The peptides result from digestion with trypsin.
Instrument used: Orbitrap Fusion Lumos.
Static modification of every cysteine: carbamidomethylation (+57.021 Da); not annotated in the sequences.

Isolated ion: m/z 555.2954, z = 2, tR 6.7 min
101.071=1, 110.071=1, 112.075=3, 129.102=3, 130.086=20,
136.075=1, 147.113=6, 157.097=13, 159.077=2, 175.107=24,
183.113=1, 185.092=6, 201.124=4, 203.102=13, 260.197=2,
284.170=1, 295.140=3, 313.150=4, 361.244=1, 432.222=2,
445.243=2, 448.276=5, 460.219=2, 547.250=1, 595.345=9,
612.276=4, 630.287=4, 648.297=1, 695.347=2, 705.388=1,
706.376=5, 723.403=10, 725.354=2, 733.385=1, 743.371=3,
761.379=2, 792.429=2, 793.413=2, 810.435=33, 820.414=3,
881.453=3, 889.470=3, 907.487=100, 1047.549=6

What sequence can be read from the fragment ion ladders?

At charge 2+, a precursor m/z of 555.2954 gives a neutral mass of 1108.576 Da.

We read the y series from the C-terminus, starting from water plus a proton (19.018):
y1 147.113: +128.095 = K
y2 260.197: +113.084 = L/I
y3 361.244: +101.047 = T
y4 448.276: +87.032 = S
y5 595.345: +147.069 = F
y6 723.403: +128.058 = Q
y7 810.435: +87.032 = S
y8 907.487: +97.052 = P
From: last y ion; to: whole peptide (MH+); difference: 202.10 = maybe A + M, or T + T; order not shown

Putting the steps together: [202.10]PSQFSTLK. This is not a full sequence. Any L could be I.

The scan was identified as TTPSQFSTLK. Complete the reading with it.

202.10 Da is TT, whose residues add up to 202.095.
Whole peptide: calculated 1108.576 Da, measured 1108.576.

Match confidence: 0.99
Fragment annotation: Imm-Q (101.071), y1-H2O (129.102), y1-NH3 (130.086), y1 (147.113), a2 (175.107), b2-H2O (185.092), b2 (203.102), y2 (260.197), int PSQ-H2O (295.140), int PSQ (313.150), y3 (361.244), y8-H2O++ (445.243), y4 (448.276), int PSQF (460.219), int PSQFS (547.250), y5 (595.345), int PSQFST (648.297), y6-H2O (705.388), y6-NH3 (706.376), y6 (723.403), y7-H2O (792.429), y7-NH3 (793.413), y7 (810.435), y8-H2O (889.470), y8 (907.487)